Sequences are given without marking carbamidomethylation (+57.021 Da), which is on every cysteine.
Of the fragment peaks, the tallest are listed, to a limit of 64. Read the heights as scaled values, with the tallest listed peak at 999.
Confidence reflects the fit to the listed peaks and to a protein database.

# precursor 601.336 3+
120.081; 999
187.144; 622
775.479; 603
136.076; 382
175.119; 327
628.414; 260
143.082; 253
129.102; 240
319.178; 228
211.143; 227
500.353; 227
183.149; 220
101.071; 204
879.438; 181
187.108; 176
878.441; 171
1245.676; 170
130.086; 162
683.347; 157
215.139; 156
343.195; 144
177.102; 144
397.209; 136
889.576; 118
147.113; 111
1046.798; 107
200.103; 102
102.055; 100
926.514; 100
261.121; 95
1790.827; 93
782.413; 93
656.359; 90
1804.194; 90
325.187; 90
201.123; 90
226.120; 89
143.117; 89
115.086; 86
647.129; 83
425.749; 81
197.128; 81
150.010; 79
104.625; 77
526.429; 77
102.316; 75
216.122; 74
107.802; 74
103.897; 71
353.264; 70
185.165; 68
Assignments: 175.119 (y1), 500.353 (y4), 628.414 (y5), 775.479 (y6), 1245.676 (y10), 143.082 (b2), 200.103 (b3), 115.086 (a2), 325.187 (int. PLN), 101.071 (Q immonium), 120.081 (F immonium)
Proposed sequence: AAGFPLNDQLFQLIVR (90%)
Modified residues: none | Share of listed intensity explained: 38% | Bond coverage: 7 of 15 | Protein match: Calpain small subunit 1b isoform X1 (capns1b, B3DFQ1) | Residues: 145-160 | Observed mass: 1800.986 Da | Residues whose order the peaks leave open: F4-L6, N7-L10, L13-V15

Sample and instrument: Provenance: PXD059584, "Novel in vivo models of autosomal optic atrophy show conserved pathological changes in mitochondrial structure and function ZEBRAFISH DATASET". Derived from Danio rerio. Sample details: material: larval heads. The protease here was trypsin. The measurements were made on Q Exactive. Note that fragments of known charge are reported as if singly charged.